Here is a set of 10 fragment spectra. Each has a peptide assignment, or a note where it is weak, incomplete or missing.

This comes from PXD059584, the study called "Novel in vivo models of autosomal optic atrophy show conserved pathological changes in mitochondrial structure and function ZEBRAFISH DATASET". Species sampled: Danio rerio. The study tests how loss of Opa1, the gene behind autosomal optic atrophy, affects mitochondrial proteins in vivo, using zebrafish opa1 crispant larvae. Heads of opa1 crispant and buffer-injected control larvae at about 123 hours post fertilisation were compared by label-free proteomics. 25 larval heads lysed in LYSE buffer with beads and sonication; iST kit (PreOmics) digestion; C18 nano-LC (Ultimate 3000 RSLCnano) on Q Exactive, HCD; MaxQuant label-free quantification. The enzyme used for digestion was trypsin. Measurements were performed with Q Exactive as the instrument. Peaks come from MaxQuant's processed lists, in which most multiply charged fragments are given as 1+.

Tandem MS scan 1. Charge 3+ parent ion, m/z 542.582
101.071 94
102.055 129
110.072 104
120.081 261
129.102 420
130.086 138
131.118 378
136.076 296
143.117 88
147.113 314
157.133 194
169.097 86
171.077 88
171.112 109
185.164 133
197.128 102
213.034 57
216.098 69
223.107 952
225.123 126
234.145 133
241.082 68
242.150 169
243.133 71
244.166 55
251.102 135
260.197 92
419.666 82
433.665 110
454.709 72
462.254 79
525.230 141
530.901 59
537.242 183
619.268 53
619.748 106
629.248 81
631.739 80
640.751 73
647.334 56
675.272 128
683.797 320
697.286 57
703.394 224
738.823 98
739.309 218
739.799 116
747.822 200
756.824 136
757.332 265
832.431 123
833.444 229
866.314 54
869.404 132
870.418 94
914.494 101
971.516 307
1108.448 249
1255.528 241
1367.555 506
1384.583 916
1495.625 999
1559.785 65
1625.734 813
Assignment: LQEAEEQIEAVNSK + a calcium ion in place of two protons (+37.947 Da) (site open), 90%
Precursor neutral mass: 1624.724 Da
Ions assigned: 101.071: immonium Q, 102.055: immonium E, 129.102: y1-H2O, 130.086: y1-NH3, 147.113: y1, 225.123: b2-NH3, 234.145: y2, 242.150: b2, 619.268: y11-H2O^2, 647.334: y6, 683.797: y12-H2O^2, 747.822: y13-H2O^2, 756.824: y13^2, 866.314: b7, 1108.448: b9, 1255.528: y11, 1367.555: y12-NH3, 1384.583: y12, 1495.625: y13-NH3, 1625.734: parent

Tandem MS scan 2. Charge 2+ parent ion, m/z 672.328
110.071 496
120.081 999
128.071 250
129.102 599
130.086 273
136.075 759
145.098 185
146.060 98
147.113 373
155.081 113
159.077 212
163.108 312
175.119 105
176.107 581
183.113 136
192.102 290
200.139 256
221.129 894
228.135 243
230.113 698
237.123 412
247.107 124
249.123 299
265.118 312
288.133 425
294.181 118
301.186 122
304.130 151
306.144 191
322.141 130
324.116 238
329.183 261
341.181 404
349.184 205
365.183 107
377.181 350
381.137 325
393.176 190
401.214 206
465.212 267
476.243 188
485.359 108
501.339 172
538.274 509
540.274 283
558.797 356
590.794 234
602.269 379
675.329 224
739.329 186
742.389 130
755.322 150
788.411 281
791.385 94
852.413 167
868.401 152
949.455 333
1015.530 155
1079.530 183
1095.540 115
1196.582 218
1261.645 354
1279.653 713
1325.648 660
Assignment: unassigned
Precursor neutral mass: 1342.641 Da

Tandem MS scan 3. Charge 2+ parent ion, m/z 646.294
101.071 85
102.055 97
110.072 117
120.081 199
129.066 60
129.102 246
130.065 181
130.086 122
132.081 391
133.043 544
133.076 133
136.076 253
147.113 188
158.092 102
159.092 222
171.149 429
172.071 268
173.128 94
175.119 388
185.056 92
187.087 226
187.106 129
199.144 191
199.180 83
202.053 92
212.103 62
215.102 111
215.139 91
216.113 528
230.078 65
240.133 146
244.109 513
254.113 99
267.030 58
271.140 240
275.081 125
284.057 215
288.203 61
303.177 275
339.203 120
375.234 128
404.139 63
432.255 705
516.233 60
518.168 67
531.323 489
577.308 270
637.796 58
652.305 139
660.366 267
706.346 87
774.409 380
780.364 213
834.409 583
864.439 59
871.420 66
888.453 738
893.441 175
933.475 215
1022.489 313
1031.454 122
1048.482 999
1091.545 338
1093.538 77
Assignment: GWC(cam)NNEVGSLR, 99%
Modified residues: carbamidomethylation on C3 | Explained intensity: 47% | Protein match: Beta-crystallin A4 (cryba4, Q52JI7) | Precursor neutral mass: 1290.573 Da
Ions assigned: 102.055: immonium E, 133.043: immonium C(cam), 158.092: y1-NH3, 159.092: immonium W, 175.119: y1, 216.113: a2, 244.109: b2, 275.081: C(cam)N internal, 288.203: y2, 375.234: y3, 404.139: b3, 432.255: y4, 516.233: y9-NH3^2, 518.168: C(cam)NNE internal, 531.323: y5, 660.366: y6, 774.409: y7, 871.420: y8-NH3, 888.453: y8, 1031.454: y9-NH3, 1048.482: y9

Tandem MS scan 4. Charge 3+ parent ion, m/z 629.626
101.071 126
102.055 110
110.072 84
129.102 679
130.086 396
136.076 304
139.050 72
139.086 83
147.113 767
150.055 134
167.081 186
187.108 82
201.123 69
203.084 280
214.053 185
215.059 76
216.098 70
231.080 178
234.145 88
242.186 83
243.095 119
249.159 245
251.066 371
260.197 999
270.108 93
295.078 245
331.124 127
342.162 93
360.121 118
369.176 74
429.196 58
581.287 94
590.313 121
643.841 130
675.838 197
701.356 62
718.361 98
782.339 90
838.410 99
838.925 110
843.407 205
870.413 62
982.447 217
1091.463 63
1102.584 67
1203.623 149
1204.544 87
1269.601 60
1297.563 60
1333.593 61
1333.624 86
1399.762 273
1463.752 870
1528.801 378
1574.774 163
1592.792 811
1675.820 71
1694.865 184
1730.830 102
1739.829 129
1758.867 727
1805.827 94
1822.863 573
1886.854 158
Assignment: MM(diox)EIM(ox)TREVQTNDLK, 65% / M(diox)MEIM(ox)TREVQTNDLK, 20%
The doubt is over which residue is modified.
Protein match: Small ribosomal subunit protein eS1 (rps3a, Q6PBY1) | Precursor neutral mass: 1885.856 Da
Ions assigned, taking the likeliest candidate: 101.071: immonium Q, 102.055: immonium E, 129.102: y1-H2O, 130.086: y1-NH3, 147.113: y1, 242.186: y2-H2O, 260.197: y2, 295.078: b2, 331.124: TND internal, 590.313: y5, 643.841: y11-CH4SO^2, 675.838: y11^2, 1102.584: y9, 1203.623: y10, 1297.563: b10, 1399.762: y12-CH4SO, 1463.752: y12, 1528.801: y13-CH4SO, 1574.774: y13-H2O, 1592.792: y13, 1886.854: parent

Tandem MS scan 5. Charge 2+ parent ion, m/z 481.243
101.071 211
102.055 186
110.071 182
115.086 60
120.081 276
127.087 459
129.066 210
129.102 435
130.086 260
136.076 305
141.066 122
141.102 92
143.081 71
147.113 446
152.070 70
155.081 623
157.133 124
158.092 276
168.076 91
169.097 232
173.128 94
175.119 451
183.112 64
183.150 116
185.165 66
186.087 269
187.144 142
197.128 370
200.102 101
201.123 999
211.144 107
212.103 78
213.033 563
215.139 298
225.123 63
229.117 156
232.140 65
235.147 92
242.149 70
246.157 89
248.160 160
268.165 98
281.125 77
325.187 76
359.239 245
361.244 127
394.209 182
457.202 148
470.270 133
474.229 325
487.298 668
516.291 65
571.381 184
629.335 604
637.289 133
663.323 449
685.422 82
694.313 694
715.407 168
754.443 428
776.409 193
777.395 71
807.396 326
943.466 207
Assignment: GPLGYP(ox)GER, 40%
Precursor neutral mass: 960.471 Da
Ions assigned: 102.055: immonium E, 127.087: a2, 136.076: immonium Y, 155.081: b2, 158.092: y1-NH3, 175.119: y1, 268.165: b3, 325.187: b4, 457.202: y4-NH3, 474.229: y4, 637.289: y5, 694.313: y6, 807.396: y7

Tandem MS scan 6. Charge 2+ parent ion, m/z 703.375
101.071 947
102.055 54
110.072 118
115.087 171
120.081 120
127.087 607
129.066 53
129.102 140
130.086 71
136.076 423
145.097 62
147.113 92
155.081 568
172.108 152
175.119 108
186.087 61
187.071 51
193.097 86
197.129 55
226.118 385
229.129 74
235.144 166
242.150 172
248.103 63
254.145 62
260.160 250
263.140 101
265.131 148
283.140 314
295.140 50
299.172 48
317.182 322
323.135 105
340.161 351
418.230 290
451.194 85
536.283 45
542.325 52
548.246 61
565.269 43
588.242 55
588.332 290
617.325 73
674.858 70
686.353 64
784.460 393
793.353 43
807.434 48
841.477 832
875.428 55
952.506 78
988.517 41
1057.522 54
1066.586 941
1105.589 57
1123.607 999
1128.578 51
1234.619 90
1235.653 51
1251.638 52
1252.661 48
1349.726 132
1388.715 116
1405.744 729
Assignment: GPQGPQGPVGLTGP(ox)K, 90%
Modified residues: oxidation on P14 | Explained intensity: 78% | Protein match: Collagen type XI alpha-1b (col11a1b, D6MUD3) | Precursor neutral mass: 1404.735 Da
Ions assigned: 101.071: immonium Q, 127.087: a2, 129.102: y1-H2O, 130.086: y1-NH3, 147.113: y1, 155.081: b2, 186.087: QG internal, 197.129: PV internal, 226.118: PQ internal, 242.150: y2-H2O, 260.160: y2, 265.131: b3-H2O, 283.140: b3, 299.172: y3-H2O, 317.182: y3, 323.135: b4-NH3, 340.161: b4, 418.230: y4, 536.283: PQGPVG internal, 548.246: b6-NH3, 565.269: b6, 588.332: y6, 617.325: y13-H2O^2, 674.858: y14^2, 784.460: y8, 841.477: y9, 875.428: b10, 952.506: y10-NH3, 988.517: b11, 1066.586: y11, 1105.589: y12-H2O, 1123.607: y12, 1128.578: b13-H2O, 1405.744: parent

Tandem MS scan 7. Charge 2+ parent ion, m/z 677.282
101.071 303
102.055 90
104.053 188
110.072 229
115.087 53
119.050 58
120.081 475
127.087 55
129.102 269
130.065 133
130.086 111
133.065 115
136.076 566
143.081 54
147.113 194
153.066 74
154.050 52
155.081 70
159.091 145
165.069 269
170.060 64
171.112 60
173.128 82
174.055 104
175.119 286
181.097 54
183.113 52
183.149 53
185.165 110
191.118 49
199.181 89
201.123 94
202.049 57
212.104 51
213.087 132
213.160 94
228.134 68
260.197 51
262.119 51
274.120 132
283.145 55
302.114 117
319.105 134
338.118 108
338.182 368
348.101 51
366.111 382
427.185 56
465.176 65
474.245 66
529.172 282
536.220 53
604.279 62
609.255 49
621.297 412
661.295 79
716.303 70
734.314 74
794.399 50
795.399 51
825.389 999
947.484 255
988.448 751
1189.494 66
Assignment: M(ox)W(diox)YFGPGEYR, 90%
Modified residues: oxidation on M1 and dioxidation on W2 | Explained intensity: 57% | Precursor neutral mass: 1352.549 Da
Ions assigned: 102.055: immonium E, 104.053: immonium M, 120.081: immonium F, 127.087: GP-CO internal, 136.076: immonium Y, 155.081: GP internal, 159.091: immonium W, 175.119: y1, 212.104: GPG internal, 302.114: b2-CH4SO, 338.118: a2, 338.182: y2, 348.101: b2-H2O, 366.111: b2, 465.176: b3-CH4SO, 529.172: b3, 604.279: y5-NH3, 621.297: y5, 661.295: y6-NH3, 825.389: y7, 988.448: y8, 1189.494: y9-NH3

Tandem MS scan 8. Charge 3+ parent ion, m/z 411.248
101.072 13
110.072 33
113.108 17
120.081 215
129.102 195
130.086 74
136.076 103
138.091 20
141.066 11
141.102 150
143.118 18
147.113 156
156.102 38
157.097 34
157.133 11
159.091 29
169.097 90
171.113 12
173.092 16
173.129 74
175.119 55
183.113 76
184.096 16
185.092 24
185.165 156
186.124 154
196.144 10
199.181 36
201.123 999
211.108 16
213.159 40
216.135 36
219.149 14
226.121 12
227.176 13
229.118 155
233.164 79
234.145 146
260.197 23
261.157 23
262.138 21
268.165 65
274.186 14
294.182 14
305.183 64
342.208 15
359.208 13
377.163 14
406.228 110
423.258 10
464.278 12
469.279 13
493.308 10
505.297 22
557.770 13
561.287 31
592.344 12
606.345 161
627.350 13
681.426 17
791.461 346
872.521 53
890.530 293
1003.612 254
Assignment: DLIVK(cam)TVTASK, 90%
Modified residues: carbamidomethylation on K5 | Explained intensity: 68% | Precursor neutral mass: 1230.722 Da
Ions assigned: 129.102: y1-H2O, 130.086: y1-NH3, 147.113: y1, 173.092: TA internal, 185.165: IV-CO internal, 199.181: LI-CO internal, 201.123: a2, 211.108: b2-H2O, 213.159: IV internal, 216.135: y2-H2O, 227.176: LI internal, 229.118: b2, 234.145: y2, 305.183: y3, 406.228: y4, 423.258: b4-H2O, 464.278: b8^2, 493.308: y9-H2O^2, 505.297: y5, 606.345: y6, 791.461: y7, 872.521: y8-H2O, 890.530: y8, 1003.612: y9

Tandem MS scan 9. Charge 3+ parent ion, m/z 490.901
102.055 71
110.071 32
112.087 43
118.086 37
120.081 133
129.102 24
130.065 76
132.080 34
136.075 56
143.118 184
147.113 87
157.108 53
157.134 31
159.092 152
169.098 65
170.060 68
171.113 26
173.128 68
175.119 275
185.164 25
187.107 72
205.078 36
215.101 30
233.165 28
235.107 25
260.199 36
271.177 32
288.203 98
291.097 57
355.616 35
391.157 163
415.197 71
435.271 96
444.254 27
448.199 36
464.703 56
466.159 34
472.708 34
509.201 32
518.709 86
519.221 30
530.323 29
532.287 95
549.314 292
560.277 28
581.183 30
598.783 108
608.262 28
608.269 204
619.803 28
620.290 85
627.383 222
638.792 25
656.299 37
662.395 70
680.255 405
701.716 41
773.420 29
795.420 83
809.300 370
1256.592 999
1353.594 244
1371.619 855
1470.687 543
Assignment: VDALQDEINFLR plus a calcium ion in place of two protons (+37.947 Da), site not determined, 90%
Protein match: Keratin 4 (krt4, F1QK60) | Precursor neutral mass: 1469.681 Da
Ions assigned: 112.087: immonium R-NH3, 120.081: immonium F, 157.108: y1-H2O, 175.119: y1, 187.107: a2, 215.101: b2, 271.177: y2-NH3, 288.203: y2, 415.197: y6^2, 435.271: y3, 472.708: y7^2, 532.287: y4-NH3, 549.314: y4, 620.290: y10-NH3^2, 662.395: y5, 809.300: b7, 1256.592: y10, 1371.619: y11, 1470.687: parent

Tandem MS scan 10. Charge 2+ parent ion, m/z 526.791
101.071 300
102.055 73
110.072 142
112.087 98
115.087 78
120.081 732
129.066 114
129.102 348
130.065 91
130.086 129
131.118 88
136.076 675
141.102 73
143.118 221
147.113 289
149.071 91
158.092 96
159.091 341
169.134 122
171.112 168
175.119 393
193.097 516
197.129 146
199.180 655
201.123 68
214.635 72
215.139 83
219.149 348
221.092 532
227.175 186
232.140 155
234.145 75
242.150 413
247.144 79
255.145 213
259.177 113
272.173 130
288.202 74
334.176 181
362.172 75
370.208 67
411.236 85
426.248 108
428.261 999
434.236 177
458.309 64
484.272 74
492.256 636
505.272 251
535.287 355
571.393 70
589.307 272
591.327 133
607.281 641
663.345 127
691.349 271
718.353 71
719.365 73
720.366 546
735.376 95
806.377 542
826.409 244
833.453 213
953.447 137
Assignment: LLYGAPGFSK, 80%
Precursor neutral mass: 1051.567 Da
Ions assigned: 120.081: immonium F, 129.102: y1-H2O, 130.086: y1-NH3, 136.076: immonium Y, 147.113: y1, 199.180: a2, 227.175: b2, 234.145: y2, 334.176: LYG internal, 535.287: y5, 663.345: y7, 826.409: y8